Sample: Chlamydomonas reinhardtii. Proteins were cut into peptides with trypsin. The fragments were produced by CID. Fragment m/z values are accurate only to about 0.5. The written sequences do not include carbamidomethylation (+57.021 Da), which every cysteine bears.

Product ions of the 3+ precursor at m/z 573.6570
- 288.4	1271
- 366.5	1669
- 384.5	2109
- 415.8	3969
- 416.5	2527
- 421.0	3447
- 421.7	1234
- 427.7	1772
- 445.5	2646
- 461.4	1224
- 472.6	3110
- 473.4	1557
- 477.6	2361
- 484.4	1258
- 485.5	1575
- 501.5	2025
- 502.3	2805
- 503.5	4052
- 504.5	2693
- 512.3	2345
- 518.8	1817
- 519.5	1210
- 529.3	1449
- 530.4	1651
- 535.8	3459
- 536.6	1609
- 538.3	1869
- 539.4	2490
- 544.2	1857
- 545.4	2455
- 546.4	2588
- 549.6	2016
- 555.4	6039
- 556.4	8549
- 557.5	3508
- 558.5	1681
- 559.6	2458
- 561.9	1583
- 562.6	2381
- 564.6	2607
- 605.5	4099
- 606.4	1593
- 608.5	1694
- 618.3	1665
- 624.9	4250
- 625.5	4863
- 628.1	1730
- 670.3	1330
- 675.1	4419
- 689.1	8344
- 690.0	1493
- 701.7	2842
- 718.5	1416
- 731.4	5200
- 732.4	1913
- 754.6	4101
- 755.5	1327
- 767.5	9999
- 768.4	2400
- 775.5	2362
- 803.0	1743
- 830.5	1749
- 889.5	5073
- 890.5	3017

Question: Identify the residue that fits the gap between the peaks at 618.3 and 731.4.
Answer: The distance between the peaks is 113.1, which fits the residue mass of leucine or isoleucine (L/I), 113.1.

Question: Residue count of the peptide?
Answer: Residue count: 15.

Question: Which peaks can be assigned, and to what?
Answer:
605.5 → y5+
718.5 → y6+
775.5 → y7+
889.5 → y8+
445.5 → y8++
618.3 → b5+
731.4 → b6+
366.5 → b6++
830.5 → b7+
415.8 → b7++
501.5 → b9++
608.5 → b11++
606.4 → y5+ isotope
732.4 → b6+ isotope
890.5 → y8+ isotope

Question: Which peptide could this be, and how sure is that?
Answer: ARFDQIVNGLTPFLK, 0.99